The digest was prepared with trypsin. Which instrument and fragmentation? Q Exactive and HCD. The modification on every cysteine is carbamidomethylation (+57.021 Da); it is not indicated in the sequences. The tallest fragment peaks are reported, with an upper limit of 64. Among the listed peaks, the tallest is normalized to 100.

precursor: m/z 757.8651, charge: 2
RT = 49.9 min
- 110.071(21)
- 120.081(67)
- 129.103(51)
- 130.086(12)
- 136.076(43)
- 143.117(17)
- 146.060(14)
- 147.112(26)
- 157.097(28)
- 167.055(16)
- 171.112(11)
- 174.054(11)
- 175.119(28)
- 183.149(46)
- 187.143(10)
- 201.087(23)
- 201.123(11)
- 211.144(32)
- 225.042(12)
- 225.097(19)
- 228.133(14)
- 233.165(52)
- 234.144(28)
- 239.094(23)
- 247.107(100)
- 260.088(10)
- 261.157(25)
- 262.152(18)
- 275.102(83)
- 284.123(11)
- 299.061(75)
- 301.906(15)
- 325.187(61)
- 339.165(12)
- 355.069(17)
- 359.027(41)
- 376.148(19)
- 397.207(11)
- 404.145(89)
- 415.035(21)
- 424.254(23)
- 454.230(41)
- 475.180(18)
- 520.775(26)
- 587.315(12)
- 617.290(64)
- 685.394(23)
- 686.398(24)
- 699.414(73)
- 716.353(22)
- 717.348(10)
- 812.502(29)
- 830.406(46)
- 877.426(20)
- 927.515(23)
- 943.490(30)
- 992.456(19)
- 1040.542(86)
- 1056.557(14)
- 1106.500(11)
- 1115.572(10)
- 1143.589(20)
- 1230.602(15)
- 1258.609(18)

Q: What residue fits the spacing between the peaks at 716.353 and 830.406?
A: A gap of 114.053 fits asparagine (N), residue mass 114.043.

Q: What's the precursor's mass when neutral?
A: 1513.716 Da, calculated as (m/z − 1.00728) × 2.

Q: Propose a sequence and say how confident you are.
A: [-17.0265]-QYEAPLNVYGYSK (confidence 0.99)

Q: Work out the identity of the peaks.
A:
129.103	y1-H2O
130.086	y1-NH3
136.076	immonium Y
147.112	y1
234.144	y2
247.107	a2
275.102	b2
325.187	PLN internal
376.148	a3
397.207	y3
404.145	b3
424.254	PLNV internal
454.230	y4
475.180	b4
520.775	y9^2
587.315	PLNVY internal
617.290	y5
716.353	y6
830.406	y7
943.490	y8
1040.542	y9

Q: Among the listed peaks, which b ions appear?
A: b2, b3 and b4.

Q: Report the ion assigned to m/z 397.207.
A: The identity of the m/z 397.207 peak is y3: the last 3 residues (YSK), charge 1+.

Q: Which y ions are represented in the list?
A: y1, y2, y3, y4, y5, y6, y7, y8 and y9.

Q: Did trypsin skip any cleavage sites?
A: No.